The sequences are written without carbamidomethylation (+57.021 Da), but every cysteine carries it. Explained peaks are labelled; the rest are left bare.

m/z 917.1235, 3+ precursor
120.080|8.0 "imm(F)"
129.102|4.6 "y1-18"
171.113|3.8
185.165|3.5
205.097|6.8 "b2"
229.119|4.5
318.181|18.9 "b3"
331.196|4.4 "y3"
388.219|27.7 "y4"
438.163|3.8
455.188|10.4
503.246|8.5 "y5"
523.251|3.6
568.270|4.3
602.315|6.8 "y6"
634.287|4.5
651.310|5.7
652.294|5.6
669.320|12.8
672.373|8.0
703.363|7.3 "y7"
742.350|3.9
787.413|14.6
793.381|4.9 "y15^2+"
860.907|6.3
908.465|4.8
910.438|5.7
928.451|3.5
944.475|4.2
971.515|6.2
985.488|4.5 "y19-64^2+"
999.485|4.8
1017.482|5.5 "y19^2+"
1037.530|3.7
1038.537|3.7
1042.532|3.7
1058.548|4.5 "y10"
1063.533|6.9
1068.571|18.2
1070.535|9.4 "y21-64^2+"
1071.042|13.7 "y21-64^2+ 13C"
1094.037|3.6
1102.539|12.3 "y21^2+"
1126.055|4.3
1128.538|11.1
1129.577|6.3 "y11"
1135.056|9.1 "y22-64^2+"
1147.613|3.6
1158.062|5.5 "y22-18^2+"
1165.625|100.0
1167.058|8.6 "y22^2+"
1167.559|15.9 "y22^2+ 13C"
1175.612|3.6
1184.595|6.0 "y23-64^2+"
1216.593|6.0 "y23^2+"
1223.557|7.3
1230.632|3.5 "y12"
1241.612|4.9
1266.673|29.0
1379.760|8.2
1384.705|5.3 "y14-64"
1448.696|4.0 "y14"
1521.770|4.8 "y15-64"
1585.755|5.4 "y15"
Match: FGIVEGLM[Oxidation]TTVHAM[Oxidation]TANQLTVDGPSK, 99%
PTMs: oxidation on M8 and oxidation on M14
Chemical formula: C118H193N31O40S2
Calculated mass: 2748.3463 Da
Error: +0.9 ppm
Share of listed intensity explained: 40%
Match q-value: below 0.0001
From protein: Glyceraldehyde-3-phosphate dehydrogenase (GAPDH1, A0A125YJ40)
Position in protein: 317-342
Species: Toxoplasma gondii
Neutral mass: 2748.349 Da
Order not fixed by the main ion series: F1-G2, G6-L7, M8-V11, A13-M14, N17-L19, P24-K26

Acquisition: The material is from Toxoplasma gondii ME49. The digest was prepared with trypsin. MS/MS acquired on Orbitrap Eclipse.